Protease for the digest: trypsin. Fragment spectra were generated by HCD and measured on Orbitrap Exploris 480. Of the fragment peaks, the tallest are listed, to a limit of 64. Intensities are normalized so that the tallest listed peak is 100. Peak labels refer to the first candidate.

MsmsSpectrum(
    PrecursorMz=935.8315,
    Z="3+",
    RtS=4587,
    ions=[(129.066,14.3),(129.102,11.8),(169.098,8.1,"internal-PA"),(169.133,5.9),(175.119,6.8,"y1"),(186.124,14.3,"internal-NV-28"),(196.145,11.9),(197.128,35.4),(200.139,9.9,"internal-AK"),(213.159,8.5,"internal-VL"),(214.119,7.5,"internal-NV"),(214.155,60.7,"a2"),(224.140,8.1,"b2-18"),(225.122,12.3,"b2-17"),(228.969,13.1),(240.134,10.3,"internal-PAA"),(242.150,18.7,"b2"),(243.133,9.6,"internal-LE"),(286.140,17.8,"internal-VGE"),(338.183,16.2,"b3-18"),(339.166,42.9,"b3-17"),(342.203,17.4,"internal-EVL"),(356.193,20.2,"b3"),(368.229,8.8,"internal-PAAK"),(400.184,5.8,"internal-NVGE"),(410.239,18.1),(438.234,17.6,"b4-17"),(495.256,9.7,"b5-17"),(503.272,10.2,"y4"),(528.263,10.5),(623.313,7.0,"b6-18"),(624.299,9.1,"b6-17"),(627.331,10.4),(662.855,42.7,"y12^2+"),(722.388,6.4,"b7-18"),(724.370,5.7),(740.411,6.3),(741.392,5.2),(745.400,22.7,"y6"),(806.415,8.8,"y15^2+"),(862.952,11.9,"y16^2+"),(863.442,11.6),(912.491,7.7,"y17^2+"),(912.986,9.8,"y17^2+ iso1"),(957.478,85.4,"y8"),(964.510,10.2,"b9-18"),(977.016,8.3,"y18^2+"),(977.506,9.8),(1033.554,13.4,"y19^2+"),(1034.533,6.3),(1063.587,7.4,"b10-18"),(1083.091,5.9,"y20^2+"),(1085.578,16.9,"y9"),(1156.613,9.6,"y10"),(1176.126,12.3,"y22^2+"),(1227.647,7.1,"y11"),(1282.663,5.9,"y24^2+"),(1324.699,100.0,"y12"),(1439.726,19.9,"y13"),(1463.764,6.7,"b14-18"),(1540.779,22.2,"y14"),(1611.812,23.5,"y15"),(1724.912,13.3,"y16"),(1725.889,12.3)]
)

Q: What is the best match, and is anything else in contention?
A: QINVGEVLEVLATDPAAKPDIEAWAR
Confidence: 0.99

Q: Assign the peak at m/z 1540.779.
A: The ion y14 accounts for m/z 1540.779: the last 14 residues (TDPAAKPDIEAWAR), charge 1+.

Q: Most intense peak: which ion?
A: Identity of m/z 1324.699: y12 - the last 12 residues (PAAKPDIEAWAR), charge 1+.

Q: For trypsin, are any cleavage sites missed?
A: None were missed.